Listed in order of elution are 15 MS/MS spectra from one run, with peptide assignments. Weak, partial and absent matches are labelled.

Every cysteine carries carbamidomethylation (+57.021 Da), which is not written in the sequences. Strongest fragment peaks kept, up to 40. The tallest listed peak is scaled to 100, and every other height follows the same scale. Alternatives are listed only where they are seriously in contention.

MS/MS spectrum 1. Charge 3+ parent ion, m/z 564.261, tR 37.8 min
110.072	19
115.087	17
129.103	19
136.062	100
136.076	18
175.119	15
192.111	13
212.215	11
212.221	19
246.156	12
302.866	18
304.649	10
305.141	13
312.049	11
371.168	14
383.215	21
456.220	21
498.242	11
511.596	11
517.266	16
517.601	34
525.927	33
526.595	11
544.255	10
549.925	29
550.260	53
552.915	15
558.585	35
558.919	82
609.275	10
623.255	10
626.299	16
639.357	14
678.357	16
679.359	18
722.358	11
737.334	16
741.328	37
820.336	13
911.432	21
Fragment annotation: 175.119 y_1 +R, 246.156 y_2 +A, 383.215 y_3 +H, 192.111 y_3^2, 498.242 y_4 +D, 626.299 y_5 +Q, 741.328 y_6 +D, 371.168 y_6^2, 911.432 y_8 +GL, 456.220 y_8^2, 623.255 b_5, 609.275 y_5-NH3, 304.649 y_5-H2O^2, 305.141 y_5-NH3^2, 110.072 imm. H
Sequence: GRS(+79.97)LERGLDQDHAR as its M+1 isotope [high]
Modifications: phosphorylation on S3; Chemical formula: C64H109N26O26P; Cleavages seen: 8 of 13; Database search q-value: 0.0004; Stretches of unproven order: G1-E5, G7-L8

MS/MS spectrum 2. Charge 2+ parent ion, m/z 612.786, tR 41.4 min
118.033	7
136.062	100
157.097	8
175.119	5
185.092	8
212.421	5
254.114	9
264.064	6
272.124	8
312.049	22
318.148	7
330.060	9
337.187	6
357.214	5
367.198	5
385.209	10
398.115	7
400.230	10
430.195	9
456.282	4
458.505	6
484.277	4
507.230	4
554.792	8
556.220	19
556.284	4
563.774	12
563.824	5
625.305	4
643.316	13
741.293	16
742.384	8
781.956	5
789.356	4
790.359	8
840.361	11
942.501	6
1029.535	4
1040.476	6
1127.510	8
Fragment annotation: 175.119 y_1 +R, 400.230 y_3 +PQ, 741.293 y_6 +SSS(+79.97), 840.361 y_7 +V, 1040.476 y_9 +SL, 1127.510 y_10 +S, 185.092 b_2 +PS, 272.124 b_3 +S, 385.209 b_4 +L, 484.277 b_5 +V, 556.284 y_5-H3PO4, 643.316 y_6-H3PO4, 742.384 y_7-H3PO4, 942.501 y_9-H3PO4, 1029.535 y_10-H3PO4, 254.114 b_3-H2O, 367.198 b_4-H2O, 157.097 a_2, 357.214 a_4, 456.282 a_5
Sequence: PSSLVSSS(+79.97)PQR [moderate]; else PSSLVSS(+79.97)SPQR [very low]; else PSSLVS(+79.97)SSPQR [very low]
The site of the modification is ambiguous.

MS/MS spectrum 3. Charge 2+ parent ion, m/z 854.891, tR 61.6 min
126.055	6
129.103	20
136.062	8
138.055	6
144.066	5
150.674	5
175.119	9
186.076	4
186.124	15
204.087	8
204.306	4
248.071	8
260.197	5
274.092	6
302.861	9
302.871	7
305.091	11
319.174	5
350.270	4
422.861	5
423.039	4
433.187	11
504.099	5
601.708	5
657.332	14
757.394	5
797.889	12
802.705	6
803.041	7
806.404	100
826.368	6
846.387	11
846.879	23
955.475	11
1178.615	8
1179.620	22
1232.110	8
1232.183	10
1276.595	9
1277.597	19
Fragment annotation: 175.119 y_1 +R, 657.332 y_6, 1276.595 y_11, 248.071 b_2 +CS, 305.091 b_3 +G, 433.187 b_4 +K, 1178.615 y_11-H3PO4
Sequence: CSGKPELLS(+79.97)PGQAER [moderate]

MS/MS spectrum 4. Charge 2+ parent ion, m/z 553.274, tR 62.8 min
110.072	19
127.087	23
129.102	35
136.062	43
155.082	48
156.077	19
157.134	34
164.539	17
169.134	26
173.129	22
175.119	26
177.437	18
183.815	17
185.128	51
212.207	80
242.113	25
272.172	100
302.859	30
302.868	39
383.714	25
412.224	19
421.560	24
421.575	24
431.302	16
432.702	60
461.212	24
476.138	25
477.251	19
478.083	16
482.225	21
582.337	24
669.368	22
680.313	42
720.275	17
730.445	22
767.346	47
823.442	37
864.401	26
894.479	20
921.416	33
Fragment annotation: 175.119 y_1 +R, 272.172 y_2 +P, 680.313 y_6, 767.346 y_7 +S, 864.401 y_8 +P, 432.702 y_8^2, 921.416 y_9 +G, 461.212 y_9^2, 185.128 b_2 +LA, 582.337 y_6-H3PO4, 669.368 y_7-H3PO4, 383.714 y_8-H3PO4^2, 823.442 y_9-H3PO4, 894.479 y_10-H3PO4, 157.134 a_2, 127.087 internal-GP-CO, 155.082 internal-GP, 242.113 internal-GPS
Sequence: LAGPSGLAS(+79.97)PR [very high]
Modifications: phosphorylation on S9; Chemical formula: C44H77N14O17P; Cleavages seen: 6 of 10; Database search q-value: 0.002; Stretches of unproven order: L1-A2, G6-S9

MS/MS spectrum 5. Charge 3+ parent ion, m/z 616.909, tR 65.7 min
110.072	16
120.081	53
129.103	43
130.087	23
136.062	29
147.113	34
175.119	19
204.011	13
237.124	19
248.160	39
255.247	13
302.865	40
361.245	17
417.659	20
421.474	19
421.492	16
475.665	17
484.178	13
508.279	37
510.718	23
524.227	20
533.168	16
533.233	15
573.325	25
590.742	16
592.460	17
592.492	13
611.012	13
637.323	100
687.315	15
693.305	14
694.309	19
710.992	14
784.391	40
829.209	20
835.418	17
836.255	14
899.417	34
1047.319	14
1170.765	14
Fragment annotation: 147.113 y_1 +K, 248.160 y_2 +T, 361.245 y_3 +I, 508.279 y_4 +M(+15.99), 637.323 y_5 +E, 784.391 y_6 +F, 899.417 y_7 +D, 836.255 b_8, 533.168 b_10^2 +ND, 129.103 y_1-H2O, 130.087 y_1-NH3, 573.325 y_5-CH4SO, 835.418 y_7-CH4SO, 1047.319 b_10-H2O, 484.178 b_10-H3PO4^2, 110.072 imm. H, 120.081 imm. F
Sequence: S(+79.97)QHSSGN(+0.98)GNDFEM(+15.99)ITK [moderate]

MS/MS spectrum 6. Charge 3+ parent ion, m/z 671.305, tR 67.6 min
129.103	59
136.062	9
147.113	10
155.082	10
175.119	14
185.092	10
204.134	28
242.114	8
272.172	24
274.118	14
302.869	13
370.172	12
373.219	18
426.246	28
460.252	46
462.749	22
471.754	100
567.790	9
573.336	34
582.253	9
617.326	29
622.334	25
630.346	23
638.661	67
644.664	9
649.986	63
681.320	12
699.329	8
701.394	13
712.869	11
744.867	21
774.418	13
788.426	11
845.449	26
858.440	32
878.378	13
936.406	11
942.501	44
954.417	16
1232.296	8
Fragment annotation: 175.119 y_1 +R, 272.172 y_2 +P, 373.219 y_3 +T, 460.252 y_4 +S, 573.336 y_5 +L, 701.394 y_6 +Q, 788.426 y_7 +S, 845.449 y_8 +G, 942.501 y_9 +P, 471.754 y_9^2, 185.092 b_2 +SP, 462.749 y_9-H2O^2, 954.417 y_19-NH3^2, 699.329 b_8-H3PO4, 155.082 internal-PG, 242.114 internal-PGS, 370.172 internal-PGSQ
Sequence: SPASTS(+79.97)SVN(+0.98)GTPGSQLSTPR [high]
Modifications: phosphorylation on S6 and deamidation on N9; Chemical formula: C78H131N24O36P; Cleavages seen: 10 of 19; Stretches of unproven order: S1-P2, A3-T11

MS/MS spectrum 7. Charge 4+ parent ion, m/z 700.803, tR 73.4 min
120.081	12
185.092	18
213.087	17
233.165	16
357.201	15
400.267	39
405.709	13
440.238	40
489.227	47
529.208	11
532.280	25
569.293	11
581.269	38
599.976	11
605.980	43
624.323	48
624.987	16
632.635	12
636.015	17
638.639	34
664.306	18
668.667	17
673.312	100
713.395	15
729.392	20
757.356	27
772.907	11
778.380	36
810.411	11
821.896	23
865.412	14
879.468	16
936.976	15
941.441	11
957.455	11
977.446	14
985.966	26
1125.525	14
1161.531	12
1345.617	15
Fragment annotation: no assignments
Sequence: none found

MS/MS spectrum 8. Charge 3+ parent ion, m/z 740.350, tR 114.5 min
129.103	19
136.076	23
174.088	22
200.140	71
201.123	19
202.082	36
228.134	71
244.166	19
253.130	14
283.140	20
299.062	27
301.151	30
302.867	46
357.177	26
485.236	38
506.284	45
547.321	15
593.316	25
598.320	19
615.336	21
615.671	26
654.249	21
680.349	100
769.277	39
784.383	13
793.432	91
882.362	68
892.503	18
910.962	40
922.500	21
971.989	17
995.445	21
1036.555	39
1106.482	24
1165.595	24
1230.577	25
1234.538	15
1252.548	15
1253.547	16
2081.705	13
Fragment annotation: 253.130 y_2 +PH, 506.284 y_4 +PR, 593.316 y_5 +S, 680.349 y_6 +S, 793.432 y_7 +I, 892.503 y_8 +V, 1036.555 y_10 +GS, 1165.595 y_11 +E, 202.082 b_2 +NS, 301.151 b_3 +V, 910.962 y_18-H3PO4^2, 283.140 b_3-H2O, 174.088 a_2, 201.123 internal-SL
Sequence: NSVGSLDS(+79.97)TIEGSVISSPRPH [low]; else NSVGS(+79.97)LDSTIEGSVISSPRPH [very low]; else NSVGSLDST(+79.97)IEGSVISSPRPH [very low]
The site of the modification is ambiguous.

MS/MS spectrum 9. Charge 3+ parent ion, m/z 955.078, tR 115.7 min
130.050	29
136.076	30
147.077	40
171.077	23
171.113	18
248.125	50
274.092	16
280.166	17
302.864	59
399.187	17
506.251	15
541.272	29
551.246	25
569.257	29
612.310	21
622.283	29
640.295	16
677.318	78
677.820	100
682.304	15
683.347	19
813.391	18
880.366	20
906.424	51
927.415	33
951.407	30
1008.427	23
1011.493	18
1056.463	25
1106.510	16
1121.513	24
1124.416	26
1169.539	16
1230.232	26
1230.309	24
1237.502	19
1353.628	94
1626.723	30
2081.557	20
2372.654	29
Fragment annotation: 147.077 y_1 +Q, 248.125 y_2 +T, 541.272 y_5 +GHV, 612.310 y_6 +A, 683.347 y_7 +A, 927.415 y_9 +DE, 1056.463 y_10 +E, 1169.539 y_11 +L, 1353.628 y_13 +PS, 677.318 y_13^2, 1626.723 y_16 +GDT, 1124.416 b_11, 1237.502 b_12 +I, 130.050 y_1-NH3, 171.077 b_2-H3PO4, 569.257 b_6-H3PO4, 640.295 b_7-H3PO4, 171.113 internal-GI, 399.187 internal-PTAE, 677.820 y_13^2 13C
Sequence: ST(+79.97)PTAEAEEAGIGDTPSLEDEAAGHVTQ [low]; else S(+79.97)TPTAEAEEAGIGDTPSLEDEAAGHVTQ [low]; else STPT(+79.97)AEAEEAGIGDTPSLEDEAAGHVTQ [very low]
The site of the modification is ambiguous.

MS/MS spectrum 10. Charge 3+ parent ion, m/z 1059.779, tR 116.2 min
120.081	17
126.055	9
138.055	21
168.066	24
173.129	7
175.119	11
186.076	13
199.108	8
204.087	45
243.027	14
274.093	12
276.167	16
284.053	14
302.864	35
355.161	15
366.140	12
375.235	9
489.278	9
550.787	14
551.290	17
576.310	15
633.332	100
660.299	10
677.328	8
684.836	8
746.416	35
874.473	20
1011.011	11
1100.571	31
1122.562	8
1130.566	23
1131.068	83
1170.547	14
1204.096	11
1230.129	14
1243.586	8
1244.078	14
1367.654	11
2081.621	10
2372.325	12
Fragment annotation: 175.119 y_1 +R, 276.167 y_2 +T, 375.235 y_3 +V, 489.278 y_4 +N, 576.310 y_5 +S, 633.332 y_6 +G, 746.416 y_7 +I, 874.473 y_8 +Q, 1100.571 y_10 +PE, 550.787 y_10^2, 660.299 b_7-H2O, 355.161 internal-PEQ, 120.081 imm. F, 551.290 y_10^2 13C
Sequence: FASGN(+0.98)TVADGYSSSDSFTS(+79.97)DPEQIGSNVTR [very low]; else FASGNTVADGYSSSDSFTS(+79.97)DPEQIGSNVTR as its M+1 isotope [very low]; else FASGNTVADGYSSSDSFT(+79.97)SDPEQIGSNVTR as its M+1 isotope [very low]; else FASGNTVADGYSSSDS(+79.97)FTSDPEQIGSNVTR as its M+1 isotope [very low]

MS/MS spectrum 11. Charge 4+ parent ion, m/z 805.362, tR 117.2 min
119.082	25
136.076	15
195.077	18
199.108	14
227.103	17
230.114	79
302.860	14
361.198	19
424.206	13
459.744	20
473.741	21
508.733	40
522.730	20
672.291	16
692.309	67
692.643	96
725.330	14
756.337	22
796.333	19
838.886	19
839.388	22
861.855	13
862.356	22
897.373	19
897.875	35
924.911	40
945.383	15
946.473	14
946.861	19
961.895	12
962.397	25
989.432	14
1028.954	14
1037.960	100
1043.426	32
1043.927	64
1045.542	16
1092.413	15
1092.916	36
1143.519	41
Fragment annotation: 361.198 y_2 +WR, 838.886 y_14^2, 924.911 y_16^2 +GN(+0.98), 989.432 y_17^2 +E, 692.309 y_18^3 +P, 725.330 y_19^3 +V, 945.383 b_10, 522.730 b_11^2 +V, 1143.519 b_12 +V, 1037.960 b_21^2, 424.206 b_10-H3PO4^2, 946.473 b_11-H3PO4, 473.741 b_11-H3PO4^2, 1045.542 b_12-H3PO4, 1028.954 b_21-H2O^2, 692.643 y_18^3 13C, 839.388 y_14^2 13C
Sequence: AALSHSGS(+79.97)PGVVPEGN(+0.98)GTFLDDTHNVSEWR as its M+1 isotope [high]
Modifications: phosphorylation on S8 and deamidation on N16; Chemical formula: C135H202N39O51P; Cleavages seen: 8 of 29; Stretches of unproven order: A1-G10, G15-N16, G17-D21, D22-E28, W29-R30

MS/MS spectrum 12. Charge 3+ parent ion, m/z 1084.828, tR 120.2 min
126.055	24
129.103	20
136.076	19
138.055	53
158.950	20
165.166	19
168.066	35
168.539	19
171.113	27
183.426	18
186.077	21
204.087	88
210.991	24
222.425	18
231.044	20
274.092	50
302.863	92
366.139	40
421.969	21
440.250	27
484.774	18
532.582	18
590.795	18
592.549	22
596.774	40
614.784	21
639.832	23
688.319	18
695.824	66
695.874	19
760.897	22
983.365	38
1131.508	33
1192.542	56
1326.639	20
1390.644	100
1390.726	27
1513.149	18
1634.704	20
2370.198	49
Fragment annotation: 1192.542 y_10, 596.774 y_10^2, 1390.644 y_12 +PT, 695.824 y_12^2, 1634.704 y_14 +DE, 1131.508 b_10, 614.784 b_11^2 +P, 688.319 b_12^2 +F, 129.103 y_1-H2O, 1326.639 y_12-CH4SO, 440.250 b_4-H3PO4, 1390.726 b_13-H3PO4, 695.874 b_13-H3PO4^2
Sequence: KLES(+79.97)PPPSTNPFLEDEPTPEM(+15.99)EELATEK as its M+1 isotope [moderate]; else KLESPPPS(+79.97)TNPFLEDEPTPEM(+15.99)EELATEK as its M+1 isotope [very low]
The site of the modification is ambiguous.

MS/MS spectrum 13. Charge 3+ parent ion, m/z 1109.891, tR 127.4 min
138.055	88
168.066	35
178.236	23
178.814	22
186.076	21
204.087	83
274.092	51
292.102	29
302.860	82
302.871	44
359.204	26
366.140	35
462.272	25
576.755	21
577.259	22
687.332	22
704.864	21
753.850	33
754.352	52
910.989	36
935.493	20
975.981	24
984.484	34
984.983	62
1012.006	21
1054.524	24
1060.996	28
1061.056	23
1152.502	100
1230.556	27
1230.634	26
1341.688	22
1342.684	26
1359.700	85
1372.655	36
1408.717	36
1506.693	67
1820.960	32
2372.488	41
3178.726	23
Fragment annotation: 359.204 y_3 +PSR, 1152.502 y_11, 576.755 y_11^2, 1506.693 y_15, 753.850 y_15^2, 984.484 y_20^2, 1359.700 b_14, 1820.960 b_19, 910.989 b_19^2, 1054.524 y_11-H3PO4, 1408.717 y_15-H3PO4, 704.864 y_15-H3PO4^2, 935.493 y_20-H3PO4^2, 1341.688 b_14-H2O, 1342.684 b_14-NH3, 462.272 internal-PPPGL, 577.259 y_11^2 13C, 754.352 y_15^2 13C, 984.983 y_20^2 13C
Sequence: LNNLSPAPHLASGSPPPGLPSGLPSGLQS(+79.97)GSPSR as its M+1 isotope [very low]; else LNNLSPAPHLASGSPPPGLPSGLPSGLQSGS(+79.97)PSR as its M+1 isotope [very low]
The site of the modification is ambiguous.

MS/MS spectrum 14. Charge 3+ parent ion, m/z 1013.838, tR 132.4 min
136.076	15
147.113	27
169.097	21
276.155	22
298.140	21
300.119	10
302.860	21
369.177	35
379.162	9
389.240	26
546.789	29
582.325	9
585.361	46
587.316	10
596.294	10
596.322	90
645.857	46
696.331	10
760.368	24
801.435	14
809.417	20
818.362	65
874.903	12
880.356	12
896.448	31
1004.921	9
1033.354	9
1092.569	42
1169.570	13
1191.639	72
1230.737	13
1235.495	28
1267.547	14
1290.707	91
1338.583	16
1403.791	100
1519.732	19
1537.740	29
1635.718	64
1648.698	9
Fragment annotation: 147.113 y_1 +K, 276.155 y_2 +E, 389.240 y_3 +L, 585.361 y_5 +PV, 801.435 y_7 +SE, 1267.547 y_11, 1338.583 y_12 +A, 1635.718 y_15 +PAE, 818.362 y_15^2, 874.903 y_16^2 +I, 696.331 b_7, 809.417 b_8 +I, 896.448 b_9 +S, 1092.569 b_11 +PV, 546.789 b_11^2, 1191.639 b_12 +V, 596.322 b_12^2, 1290.707 b_13 +V, 645.857 b_13^2, 1403.791 b_14 +I, 1169.570 y_11-H3PO4, 1537.740 y_15-H3PO4, 587.316 b_12-H2O^2, 169.097 internal-PA, 298.140 internal-PAE, 300.119 internal-PDS, 369.177 internal-PAEA
Sequence: ASALSEHISPVVVIPAEASS(+79.97)PDSEPVLEK as its M+1 isotope [moderate]; else ASALSEHISPVVVIPAEAS(+79.97)SPDSEPVLEK as its M+1 isotope [very low]
The site of the modification is ambiguous.

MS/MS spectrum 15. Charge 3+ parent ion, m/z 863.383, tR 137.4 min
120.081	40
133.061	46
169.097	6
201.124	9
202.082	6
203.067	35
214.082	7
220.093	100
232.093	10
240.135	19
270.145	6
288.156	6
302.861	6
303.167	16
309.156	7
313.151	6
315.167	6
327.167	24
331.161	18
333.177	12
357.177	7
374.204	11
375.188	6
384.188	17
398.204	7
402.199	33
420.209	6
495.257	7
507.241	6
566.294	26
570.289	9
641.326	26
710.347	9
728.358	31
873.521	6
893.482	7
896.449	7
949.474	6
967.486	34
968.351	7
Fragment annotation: 133.061 y_1 +N, 220.093 y_2 +S, 333.177 y_3 +L, 420.209 y_4 +S, 507.241 y_5 +S, 232.093 b_3 +SSG, 331.161 b_4 +V, 402.199 b_5 +A, 570.289 b_7 +PA, 641.326 b_8 +A, 728.358 b_9 +S, 896.449 b_11 +PA, 967.486 b_12 +A, 202.082 y_2-H2O, 203.067 y_2-NH3, 315.167 y_3-H2O, 214.082 b_3-H2O, 313.151 b_4-H2O, 384.188 b_5-H2O, 710.347 b_9-H2O, 949.474 b_12-H2O, 303.167 a_4, 374.204 a_5, 169.097 internal-AP, 201.124 internal-SL, 240.135 internal-APA, 270.145 internal-SSL-H2O, 288.156 internal-SSL, 327.167 internal-PAAS, 375.188 internal-SSLS, 495.257 internal-PAASPA, 120.081 imm. F
Sequence: SSGVAPAASPAAPS(+79.97)PGSSGGGGFFSSLSN [low]; else SSGVAPAASPAAPSPGSS(+79.97)GGGGFFSSLSN [very low]; else SSGVAPAASPAAPSPGS(+79.97)SGGGGFFSSLSN [very low]
The site of the modification is ambiguous.

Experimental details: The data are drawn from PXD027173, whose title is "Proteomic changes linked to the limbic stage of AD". The analysed material came from Homo sapiens. Sample details: material: brain tissue, entorhinal cortex; clinical group: Alzheimer's disease (Braak stage III-IV); extract: Fe(III)-IMAC phosphopeptide enrichment. Protease: trypsin. Measured on Q Exactive HF (HCD).